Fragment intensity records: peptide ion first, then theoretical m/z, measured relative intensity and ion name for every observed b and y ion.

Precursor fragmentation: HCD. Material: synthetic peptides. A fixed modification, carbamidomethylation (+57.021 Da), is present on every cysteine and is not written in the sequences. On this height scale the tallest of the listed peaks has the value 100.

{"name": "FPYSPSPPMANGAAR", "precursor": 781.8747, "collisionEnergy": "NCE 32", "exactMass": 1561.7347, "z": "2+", "mass": [175.119, 245.128, 246.156, 374.215, 394.198, 408.192, 442.724, 486.240, 488.258, 495.224, 534.766, 559.295, 578.282, 592.277, 679.309, 690.335, 708.340, 787.388, 884.441, 971.473, 1068.526, 1155.557, 1318.621, 1415.674], "y": [6, 29, 2, 2, 4, 11, 45, 2, 3, 27, 6, 5, 6, 1, 3, 2, 4, 18, 46, 16, 100, 34, 23, 2], "annotation": ["y1", "b2", "y2", "y4", "y8^2", "b3", "y9^2", "y10^2", "y5", "b4", "y11^2", "y6", "y12^2", "b5", "b6", "y7", "y14^2", "y8", "y9", "y10", "y11", "y12", "y13", "y14"]}

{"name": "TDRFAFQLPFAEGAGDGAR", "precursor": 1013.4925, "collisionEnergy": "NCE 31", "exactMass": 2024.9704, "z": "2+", "mass": [175.119, 303.178, 373.183, 603.284, 905.455, 979.500, 1047.485, 1160.569, 1723.807], "y": [15, 100, 15, 23, 46, 15, 31, 8, 8], "annotation": ["y1", "y3", "b3", "y7", "y17^2", "b8", "y11", "y12", "b16"]}

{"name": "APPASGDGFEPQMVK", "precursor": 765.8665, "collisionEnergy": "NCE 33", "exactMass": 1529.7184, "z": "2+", "mass": [147.113, 169.097, 246.181, 266.150, 337.187, 377.222, 424.219, 481.241, 596.267, 602.333, 681.822, 730.348, 731.376, 800.357, 878.444, 929.400, 935.466, 1050.492, 1107.514, 1154.511, 1194.546, 1265.583, 1362.636], "y": [14, 56, 8, 21, 11, 9, 5, 3, 2, 58, 21, 100, 7, 1, 2, 6, 20, 5, 15, 3, 20, 12, 78], "annotation": ["y1", "b2", "y2", "b3", "b4", "y3", "b5", "b6", "b7", "y5", "y13^2", "y14^2", "y6", "b9", "y7", "b10", "y8", "y9", "y10", "b12", "y11", "y12", "y13"]}

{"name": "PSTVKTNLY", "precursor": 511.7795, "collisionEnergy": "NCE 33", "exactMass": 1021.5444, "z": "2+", "mass": [182.081, 185.092, 286.140, 295.165, 307.679, 364.701, 385.208, 421.243, 510.256, 513.303, 614.351, 638.351, 728.394, 737.419, 838.467, 841.478, 925.499], "y": [100, 70, 30, 26, 4, 7, 35, 20, 4, 17, 17, 61, 41, 24, 50, 28, 89], "annotation": ["y1", "b2", "b3", "y2", "b6^2", "b7^2", "b4", "b8^2", "y4", "b5", "b6", "y5", "b7", "y6", "y7", "b8", "y8"]}

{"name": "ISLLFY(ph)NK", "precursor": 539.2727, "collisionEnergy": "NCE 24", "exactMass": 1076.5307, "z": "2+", "mass": [147.113, 201.123, 261.156, 314.207, 382.673, 427.292, 439.215, 482.731, 504.185, 574.360, 651.254, 764.338, 877.422, 964.454], "y": [1, 46, 5, 33, 3, 12, 24, 4, 26, 2, 100, 70, 48, 43], "annotation": ["y1", "b2", "y2", "b3", "y5^2", "b4", "y6^2", "y7^2", "y3", "b5", "y4", "y5", "y6", "y7"]}

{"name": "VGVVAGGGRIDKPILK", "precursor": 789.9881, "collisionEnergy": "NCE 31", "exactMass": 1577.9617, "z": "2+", "mass": [147.113, 157.097, 256.166, 260.197, 355.234, 373.281, 426.271, 470.334, 483.293, 540.314, 555.325, 577.356, 598.429, 603.851, 612.875, 660.393, 662.409, 711.943, 713.456, 716.935, 740.454, 753.437, 866.521, 981.548, 1039.662, 1096.684, 1109.643, 1153.705, 1206.695, 1224.742, 1319.779, 1323.811, 1432.863], "y": [21, 11, 100, 52, 21, 4, 16, 72, 6, 4, 2, 5, 63, 17, 14, 15, 30, 12, 3, 26, 15, 5, 6, 87, 3, 11, 68, 38, 5, 42, 25, 17, 8], "annotation": ["y1", "b2", "b3", "y2", "b4", "y3", "b5", "y4", "b6", "b7", "b12^2", "y11^2", "y5", "b13^2", "y12^2", "b14^2", "y13^2", "y14^2", "y6", "b15^2", "y15^2", "b9", "b10", "b11", "y9", "y10", "b12", "y11", "b13", "y12", "b14", "y13", "b15"]}

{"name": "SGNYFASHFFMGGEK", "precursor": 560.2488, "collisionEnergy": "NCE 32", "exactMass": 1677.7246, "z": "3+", "mass": [145.061, 147.113, 259.104, 261.123, 276.155, 333.177, 390.198, 422.167, 476.721, 520.237, 521.239, 555.755, 629.290, 668.307, 710.821, 767.843, 796.354, 815.376, 952.435, 1039.467, 1110.504, 1257.572], "y": [58, 34, 40, 2, 6, 8, 33, 7, 59, 59, 37, 84, 100, 53, 53, 20, 19, 73, 27, 33, 35, 11], "annotation": ["b2", "y1", "b3", "y5^2", "y2", "y3", "y4", "b4", "y8^2", "y9^2", "y5", "y10^2", "y11^2", "y6", "y12^2", "y13^2", "y14^2", "y7", "y8", "y9", "y10", "y11"]}

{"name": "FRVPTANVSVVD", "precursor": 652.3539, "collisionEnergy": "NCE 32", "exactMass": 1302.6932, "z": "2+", "mass": [134.045, 233.113, 304.177, 332.182, 336.695, 393.716, 403.245, 443.251, 486.767, 536.301, 601.346, 672.383, 786.426, 885.494, 972.526, 1071.595], "y": [8, 87, 6, 3, 2, 27, 8, 23, 30, 9, 9, 20, 54, 21, 59, 100], "annotation": ["y1", "y2", "b2", "y3", "b6^2", "b7^2", "b3", "b8^2", "b9^2", "b10^2", "b5", "b6", "b7", "b8", "b9", "b10"]}

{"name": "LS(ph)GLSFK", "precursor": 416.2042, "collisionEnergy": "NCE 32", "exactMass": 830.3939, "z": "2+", "mass": [147.113, 247.652, 281.090, 294.181, 338.111, 381.213, 494.297, 551.319, 718.317], "y": [52, 2, 6, 80, 6, 100, 17, 37, 14], "annotation": ["y1", "y4^2", "b2", "y2", "b3", "y3", "y4", "y5", "y6"]}